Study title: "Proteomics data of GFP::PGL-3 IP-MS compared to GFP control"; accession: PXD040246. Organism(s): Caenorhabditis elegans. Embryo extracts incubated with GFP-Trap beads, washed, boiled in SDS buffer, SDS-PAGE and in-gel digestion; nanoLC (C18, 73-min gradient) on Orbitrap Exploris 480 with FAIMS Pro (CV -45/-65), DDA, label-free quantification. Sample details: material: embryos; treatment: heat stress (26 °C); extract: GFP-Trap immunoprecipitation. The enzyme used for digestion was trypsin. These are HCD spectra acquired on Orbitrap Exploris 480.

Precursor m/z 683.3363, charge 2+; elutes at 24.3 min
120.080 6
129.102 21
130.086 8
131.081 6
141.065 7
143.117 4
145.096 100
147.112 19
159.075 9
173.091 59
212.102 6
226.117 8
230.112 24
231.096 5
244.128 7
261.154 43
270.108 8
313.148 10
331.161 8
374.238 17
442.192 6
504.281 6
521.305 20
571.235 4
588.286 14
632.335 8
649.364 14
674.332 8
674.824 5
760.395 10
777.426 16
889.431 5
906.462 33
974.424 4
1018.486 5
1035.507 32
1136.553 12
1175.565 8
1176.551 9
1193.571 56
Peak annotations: 145.10 is a2 | 173.09 is b2 | 1193.57 is y10 | 261.15 is y2 | 906.46 is y7 | 1035.51 is y8 | 230.11 is b3 | 129.10 is y1-H2O | 521.31 is y4 | 147.11 is y1 | 374.24 is y3 | 777.43 is y6 | 588.29 is y10-H2O++ | 649.36 is y5 | 1136.55 is y9 | 313.15 is b4-H2O | 760.40 is y6-NH3 | 1176.55 is y10-NH3 | 159.08 is int. GT | 674.33 is precursor-H2O++ | 331.16 is b4 | 1175.57 is y10-H2O | 130.09 is y1-NH3 | 632.34 is y5-NH3 | 244.13 is y2-NH3 | 141.07 is int. GT-H2O | 504.28 is y4-NH3 | 131.08 is int. GT-CO | 120.08 is imm(F) | 442.19 is b5-H2O | 212.10 is b3-H2O | 674.82 is precursor-NH3++ | 889.43 is y7-NH3 | 231.10 is int. TE | 1018.49 is y8-NH3 | 974.42 is b9-H2O | 571.24 is b6-H2O
Best match: TAGTEEQQFLNK 0.99
PTMs: none
Mass error: +0.6 ppm
Species: Caenorhabditis elegans